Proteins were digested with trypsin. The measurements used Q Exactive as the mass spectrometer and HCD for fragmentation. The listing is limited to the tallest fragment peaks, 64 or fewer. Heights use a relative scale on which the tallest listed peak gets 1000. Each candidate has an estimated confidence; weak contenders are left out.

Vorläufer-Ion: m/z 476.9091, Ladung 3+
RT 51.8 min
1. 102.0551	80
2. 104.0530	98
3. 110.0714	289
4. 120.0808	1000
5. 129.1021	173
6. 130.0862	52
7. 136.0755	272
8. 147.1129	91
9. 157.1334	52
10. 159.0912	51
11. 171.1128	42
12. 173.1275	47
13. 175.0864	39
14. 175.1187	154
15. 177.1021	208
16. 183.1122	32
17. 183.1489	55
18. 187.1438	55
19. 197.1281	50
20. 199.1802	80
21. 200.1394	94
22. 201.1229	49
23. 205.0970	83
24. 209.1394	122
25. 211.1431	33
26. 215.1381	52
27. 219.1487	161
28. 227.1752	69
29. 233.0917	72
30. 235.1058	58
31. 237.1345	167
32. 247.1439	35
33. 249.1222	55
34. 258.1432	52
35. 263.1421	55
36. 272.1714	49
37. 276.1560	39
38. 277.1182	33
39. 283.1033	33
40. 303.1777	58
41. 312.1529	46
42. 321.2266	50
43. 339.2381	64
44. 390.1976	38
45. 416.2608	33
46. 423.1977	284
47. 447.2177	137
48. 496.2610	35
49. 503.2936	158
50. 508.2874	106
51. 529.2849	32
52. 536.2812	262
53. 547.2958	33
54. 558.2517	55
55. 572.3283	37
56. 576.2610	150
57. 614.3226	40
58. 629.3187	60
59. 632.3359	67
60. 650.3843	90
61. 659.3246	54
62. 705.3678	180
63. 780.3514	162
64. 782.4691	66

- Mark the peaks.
  102.0551 E immonium | 110.0714 H immonium | 120.0808 F immonium | 129.1021 y1-H2O | 130.0862 y1-NH3 | 147.1129 y1 | 171.1128 int VA | 177.1021 int GF-CO | 199.1802 int IL-CO | 205.0970 int GF | 209.1394 a2 | 227.1752 int IL | 237.1345 b2 | 249.1222 int FE-CO | 258.1432 y2-H2O | 276.1560 y2 | 277.1182 int FE | 390.1976 y3 | 423.1977 b4 | 447.2177 y4 | 508.2874 a5 | 536.2812 b5 | 558.2517 y5-H2O | 576.2610 y5 | 780.3514 y7

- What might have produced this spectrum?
  HVADILGFEGNEK
Reliability: very strong, 99%
Could also be: n/a

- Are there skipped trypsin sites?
  Count: 0.

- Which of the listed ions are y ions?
  y1, y2, y3, y4, y5 and y7.

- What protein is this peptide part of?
  Eukaryotic translation initiation factor 2 subunit 1 (eIF2alpha, P41374), residues 113 to 125.

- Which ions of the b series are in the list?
  b2, b4 and b5.